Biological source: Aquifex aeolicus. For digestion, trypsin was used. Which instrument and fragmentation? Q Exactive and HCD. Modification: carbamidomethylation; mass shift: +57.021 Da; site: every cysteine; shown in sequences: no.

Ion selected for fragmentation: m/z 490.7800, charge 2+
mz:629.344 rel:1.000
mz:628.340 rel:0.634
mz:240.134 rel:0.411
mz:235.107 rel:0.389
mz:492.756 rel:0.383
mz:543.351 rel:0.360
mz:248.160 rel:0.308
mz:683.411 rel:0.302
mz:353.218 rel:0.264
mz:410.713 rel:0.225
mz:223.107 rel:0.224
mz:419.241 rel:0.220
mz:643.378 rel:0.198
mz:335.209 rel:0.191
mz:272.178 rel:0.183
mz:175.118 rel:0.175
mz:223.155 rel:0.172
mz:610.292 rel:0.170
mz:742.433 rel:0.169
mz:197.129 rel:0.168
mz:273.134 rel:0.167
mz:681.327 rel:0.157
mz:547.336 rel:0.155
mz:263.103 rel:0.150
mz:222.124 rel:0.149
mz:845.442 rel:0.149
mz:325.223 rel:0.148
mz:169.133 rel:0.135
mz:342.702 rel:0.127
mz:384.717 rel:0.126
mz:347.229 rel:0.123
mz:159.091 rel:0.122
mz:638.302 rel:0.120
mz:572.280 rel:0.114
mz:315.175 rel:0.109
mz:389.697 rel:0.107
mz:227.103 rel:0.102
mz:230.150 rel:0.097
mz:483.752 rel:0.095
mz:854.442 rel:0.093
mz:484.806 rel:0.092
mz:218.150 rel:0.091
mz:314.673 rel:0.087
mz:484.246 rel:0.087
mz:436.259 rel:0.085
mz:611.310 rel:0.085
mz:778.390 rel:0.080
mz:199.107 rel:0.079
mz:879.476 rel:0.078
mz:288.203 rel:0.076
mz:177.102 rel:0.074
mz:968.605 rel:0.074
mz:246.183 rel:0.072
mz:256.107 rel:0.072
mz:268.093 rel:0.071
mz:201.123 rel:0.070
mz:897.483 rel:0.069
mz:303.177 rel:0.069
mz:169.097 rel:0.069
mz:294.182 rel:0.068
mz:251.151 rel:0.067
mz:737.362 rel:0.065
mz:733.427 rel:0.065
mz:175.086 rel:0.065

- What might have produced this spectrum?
  [Gln->pyro-Glu]-QKLPENLR
Probability correct: 98%

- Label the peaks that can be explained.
  y1	175.118
b2-H2O	222.124
b2-NH3	223.107
b2	240.134
y2	288.203
y5++	314.673
a3	325.223
b3-H2O	335.209
b3	353.218
y5-NH3	611.310
y5	628.340

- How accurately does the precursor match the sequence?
  The deviation from the calculated m/z of 490.7798 is +0.4 ppm.

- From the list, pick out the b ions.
  b2 and b3.

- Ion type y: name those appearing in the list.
  y1, y2 and y5.